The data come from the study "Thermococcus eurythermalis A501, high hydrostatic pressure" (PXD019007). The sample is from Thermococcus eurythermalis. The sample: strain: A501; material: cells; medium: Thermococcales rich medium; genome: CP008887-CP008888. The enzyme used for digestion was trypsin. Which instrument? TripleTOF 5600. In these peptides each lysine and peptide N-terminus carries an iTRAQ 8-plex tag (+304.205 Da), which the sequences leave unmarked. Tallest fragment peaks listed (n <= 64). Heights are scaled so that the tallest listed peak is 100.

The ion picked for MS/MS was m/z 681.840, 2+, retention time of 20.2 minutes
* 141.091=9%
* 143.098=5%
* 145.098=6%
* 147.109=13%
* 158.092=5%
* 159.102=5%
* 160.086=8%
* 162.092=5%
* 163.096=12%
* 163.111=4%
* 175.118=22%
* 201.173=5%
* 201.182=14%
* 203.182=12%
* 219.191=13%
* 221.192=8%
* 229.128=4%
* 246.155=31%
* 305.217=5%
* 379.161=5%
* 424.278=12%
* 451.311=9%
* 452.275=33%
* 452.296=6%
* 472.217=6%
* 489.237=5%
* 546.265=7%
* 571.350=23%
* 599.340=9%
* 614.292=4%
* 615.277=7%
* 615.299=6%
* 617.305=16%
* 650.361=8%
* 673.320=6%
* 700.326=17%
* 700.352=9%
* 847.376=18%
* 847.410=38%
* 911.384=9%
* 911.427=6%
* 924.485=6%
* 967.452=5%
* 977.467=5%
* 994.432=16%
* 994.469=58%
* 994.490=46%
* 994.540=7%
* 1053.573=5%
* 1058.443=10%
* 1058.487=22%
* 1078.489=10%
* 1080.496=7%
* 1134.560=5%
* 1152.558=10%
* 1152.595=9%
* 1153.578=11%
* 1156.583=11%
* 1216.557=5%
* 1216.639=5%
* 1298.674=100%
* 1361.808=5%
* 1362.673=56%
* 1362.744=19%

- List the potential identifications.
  {"FFM[+15.9949]AGNEAR": "high, 99%"}

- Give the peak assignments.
  158.092: y1-17, 175.118: y1, 229.128: y2-17, 246.155: y2, 424.278: a1, 452.275: b1, 472.217: y4-17, 489.237: y4, 546.265: y5, 571.350: a2, 599.340: b2, 617.305: y6, 673.320: precursor-17^2, 911.384: y8, 924.485: b6-64, 1362.673: precursor

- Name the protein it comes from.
  Coenzyme F420 hydrogenase (TEU_01940, A0A097QRU0), residues 137 to 145.

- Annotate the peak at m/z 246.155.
  At m/z 246.155 the ion is y2, which denotes the last 2 residues (AR), charge 1+.